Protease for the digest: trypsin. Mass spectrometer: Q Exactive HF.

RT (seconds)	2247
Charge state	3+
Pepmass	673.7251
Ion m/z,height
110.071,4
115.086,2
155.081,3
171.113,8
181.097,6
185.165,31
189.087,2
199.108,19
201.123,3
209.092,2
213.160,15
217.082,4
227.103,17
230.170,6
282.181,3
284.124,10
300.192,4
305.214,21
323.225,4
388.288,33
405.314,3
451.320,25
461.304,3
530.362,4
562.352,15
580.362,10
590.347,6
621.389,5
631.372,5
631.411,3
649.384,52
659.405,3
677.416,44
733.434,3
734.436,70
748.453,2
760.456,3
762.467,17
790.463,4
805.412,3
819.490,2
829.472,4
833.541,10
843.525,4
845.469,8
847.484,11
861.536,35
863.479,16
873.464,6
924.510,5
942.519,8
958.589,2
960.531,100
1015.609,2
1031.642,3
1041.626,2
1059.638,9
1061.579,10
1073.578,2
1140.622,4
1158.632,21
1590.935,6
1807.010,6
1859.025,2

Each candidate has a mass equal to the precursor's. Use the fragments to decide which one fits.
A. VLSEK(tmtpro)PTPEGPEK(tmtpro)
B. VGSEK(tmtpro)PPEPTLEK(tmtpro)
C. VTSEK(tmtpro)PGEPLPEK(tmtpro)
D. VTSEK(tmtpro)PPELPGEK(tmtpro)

Answer: A, VLSEK(tmtpro)PTPEGPEK(tmtpro). b and y ions that find a matching peak: 15 for A, 3 for B, 5 for C and 5 for D.

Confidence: firm
Marked peaks:
mz,ion
155.081,internal GP
171.113,internal PT-CO
181.097,internal PT-H2O
185.165,a(2)
189.087,internal SE-CO
199.108,internal PT
201.123,internal LS
209.092,internal PE-H2O
213.160,b(2)
217.082,internal SE
227.103,internal PE
282.181,b(3)-H2O
284.124,internal PEG
300.192,b(3)
305.214,tag ion
451.320,y(1)
530.362,internal K(tmtpro)P
562.352,y(2)-H2O
580.362,y(2)
631.372,internal SEK(tmtpro)-H2O
631.411,internal K(tmtpro)PT
649.384,internal SEK(tmtpro)
659.405,y(3)-H2O
677.416,y(3)
734.436,y(4)
760.456,internal EK(tmtpro)PT
762.467,internal LSEK(tmtpro)
833.541,a(5)
843.525,b(5)-H2O
845.469,y(5)-H2O
861.536,b(5)
863.479,y(5)
942.519,y(6)-H2O
958.589,b(6)
960.531,y(6)
1031.642,a(7)
1041.626,b(7)-H2O
1059.638,b(7)
1061.579,y(7)
1140.622,y(8)-H2O
1158.632,y(8)
1590.935,y(9)
1807.010,y(11)